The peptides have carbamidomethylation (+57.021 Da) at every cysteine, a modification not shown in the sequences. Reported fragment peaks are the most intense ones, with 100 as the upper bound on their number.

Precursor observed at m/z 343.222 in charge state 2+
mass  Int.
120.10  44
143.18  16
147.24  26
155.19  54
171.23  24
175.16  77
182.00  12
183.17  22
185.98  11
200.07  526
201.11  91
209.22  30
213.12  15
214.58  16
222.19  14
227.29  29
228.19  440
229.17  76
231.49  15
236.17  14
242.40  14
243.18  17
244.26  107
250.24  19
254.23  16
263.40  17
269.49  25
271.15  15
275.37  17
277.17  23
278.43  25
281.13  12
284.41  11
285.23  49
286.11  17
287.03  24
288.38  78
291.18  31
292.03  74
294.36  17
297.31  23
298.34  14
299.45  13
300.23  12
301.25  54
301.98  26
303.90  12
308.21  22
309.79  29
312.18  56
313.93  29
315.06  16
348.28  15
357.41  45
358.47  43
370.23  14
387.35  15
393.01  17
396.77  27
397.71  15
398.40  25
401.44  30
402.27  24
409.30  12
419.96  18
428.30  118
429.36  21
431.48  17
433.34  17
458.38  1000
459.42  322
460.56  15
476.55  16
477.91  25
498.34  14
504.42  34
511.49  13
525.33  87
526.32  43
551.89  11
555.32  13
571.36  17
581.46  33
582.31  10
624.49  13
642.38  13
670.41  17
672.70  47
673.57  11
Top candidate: LGGGLIR (prob. 0.90); else AAAALLR (prob. 0.05)
The evidence is split between these peptides.
Modified residues: none
Elemental formula: C30H56N10O8
Theoretical neutral mass: 684.4283 Da
Precursor neutral mass: 684.429 Da
Peptide ends: one end was not made by the enzyme
Order taken from the database: L1-G2
Fragment matches, assuming the first: 171.23 = b2, 175.16 = y1, 200.07 = a3, 228.19 = b3, 285.23 = b4, 288.38 = y2, 398.40 = b5, 401.44 = y3, 458.38 = y4, 459.42 = y4 13C

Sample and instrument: Material from Sus scrofa domesticus was analysed. Experimental condition: strain: Pietrain; material: epididymal spermatozoa; health: mature fertile; fraction: gel band 18; extract: SDS extraction, SDS-PAGE in-gel tryptic digest. Digestion was done with trypsin. Instrument = LTQ Orbitrap Velos; fragmentation = CID. Fragments were measured at unit resolution, so match them within 0.5 m/z.